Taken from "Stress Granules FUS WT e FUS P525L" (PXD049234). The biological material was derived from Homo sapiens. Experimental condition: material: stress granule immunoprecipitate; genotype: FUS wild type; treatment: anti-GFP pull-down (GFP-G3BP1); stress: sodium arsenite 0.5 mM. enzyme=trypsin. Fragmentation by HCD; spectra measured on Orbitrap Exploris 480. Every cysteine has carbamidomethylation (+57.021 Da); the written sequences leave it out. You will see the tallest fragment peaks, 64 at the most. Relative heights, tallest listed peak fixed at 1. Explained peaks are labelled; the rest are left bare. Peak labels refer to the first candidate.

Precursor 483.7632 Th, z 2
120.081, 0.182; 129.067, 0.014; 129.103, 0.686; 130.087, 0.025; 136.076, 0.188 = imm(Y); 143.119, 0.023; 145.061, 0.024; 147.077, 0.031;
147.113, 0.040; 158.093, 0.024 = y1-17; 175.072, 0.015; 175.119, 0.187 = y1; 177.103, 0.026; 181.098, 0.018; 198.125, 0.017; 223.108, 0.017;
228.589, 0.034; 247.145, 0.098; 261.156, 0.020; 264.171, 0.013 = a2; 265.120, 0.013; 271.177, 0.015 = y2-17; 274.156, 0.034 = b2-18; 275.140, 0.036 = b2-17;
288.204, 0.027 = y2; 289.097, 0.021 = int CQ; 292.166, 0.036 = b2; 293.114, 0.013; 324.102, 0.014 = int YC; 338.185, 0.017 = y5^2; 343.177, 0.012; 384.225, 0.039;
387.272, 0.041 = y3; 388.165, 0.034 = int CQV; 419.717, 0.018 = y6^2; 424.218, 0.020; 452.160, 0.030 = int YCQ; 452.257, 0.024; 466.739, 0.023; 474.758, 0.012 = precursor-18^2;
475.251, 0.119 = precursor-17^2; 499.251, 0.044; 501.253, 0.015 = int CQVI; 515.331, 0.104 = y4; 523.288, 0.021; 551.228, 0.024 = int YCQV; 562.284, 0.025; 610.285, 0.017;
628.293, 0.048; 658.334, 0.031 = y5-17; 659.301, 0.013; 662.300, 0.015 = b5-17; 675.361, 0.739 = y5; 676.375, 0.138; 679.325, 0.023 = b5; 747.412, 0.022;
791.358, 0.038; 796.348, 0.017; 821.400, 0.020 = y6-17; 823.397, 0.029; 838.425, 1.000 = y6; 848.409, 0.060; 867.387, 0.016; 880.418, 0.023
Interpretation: KYCQVIR
Estimated probability: 0.99
Lower-ranked matches: nothing close
Mods: only the fixed ones
Protein match: Large ribosomal subunit protein uL3 (RPL3, P39023)
Position in protein: 155-161
Organism: Homo sapiens
Measured neutral mass: 965.512 Da